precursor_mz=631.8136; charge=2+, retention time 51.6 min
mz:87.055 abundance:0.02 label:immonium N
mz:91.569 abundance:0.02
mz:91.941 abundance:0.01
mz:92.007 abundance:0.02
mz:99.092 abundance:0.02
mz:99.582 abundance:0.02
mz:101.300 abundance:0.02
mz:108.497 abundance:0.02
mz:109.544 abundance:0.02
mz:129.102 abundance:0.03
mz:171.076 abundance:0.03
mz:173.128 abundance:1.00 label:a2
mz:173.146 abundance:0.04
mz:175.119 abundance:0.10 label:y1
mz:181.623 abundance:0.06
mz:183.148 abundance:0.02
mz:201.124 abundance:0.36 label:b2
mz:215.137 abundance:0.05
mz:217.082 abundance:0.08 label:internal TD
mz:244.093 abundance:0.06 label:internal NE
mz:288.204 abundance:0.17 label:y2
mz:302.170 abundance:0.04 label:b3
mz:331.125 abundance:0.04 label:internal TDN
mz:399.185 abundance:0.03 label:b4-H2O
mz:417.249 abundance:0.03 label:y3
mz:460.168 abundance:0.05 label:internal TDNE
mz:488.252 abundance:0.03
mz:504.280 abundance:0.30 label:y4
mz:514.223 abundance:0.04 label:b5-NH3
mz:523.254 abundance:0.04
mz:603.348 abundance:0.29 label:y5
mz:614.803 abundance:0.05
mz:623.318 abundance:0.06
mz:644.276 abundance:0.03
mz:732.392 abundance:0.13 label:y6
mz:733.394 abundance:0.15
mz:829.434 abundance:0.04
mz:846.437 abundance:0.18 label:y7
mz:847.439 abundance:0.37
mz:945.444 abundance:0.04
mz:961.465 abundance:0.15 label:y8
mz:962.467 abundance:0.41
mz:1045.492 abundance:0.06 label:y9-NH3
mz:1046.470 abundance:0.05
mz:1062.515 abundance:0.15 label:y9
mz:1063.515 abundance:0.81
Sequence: SLTDNEVSELR
ID confidence: almost certain, 99%
Modifications: none
Precursor error: -1.9 ppm
Share of listed intensity explained: 57%
Bonds covered: 9 of 10

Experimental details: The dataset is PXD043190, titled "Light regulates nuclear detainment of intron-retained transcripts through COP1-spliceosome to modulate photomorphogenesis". Source organism: Arabidopsis thaliana. enzyme=trypsin. Which instrument and fragmentation? Orbitrap Fusion and HCD.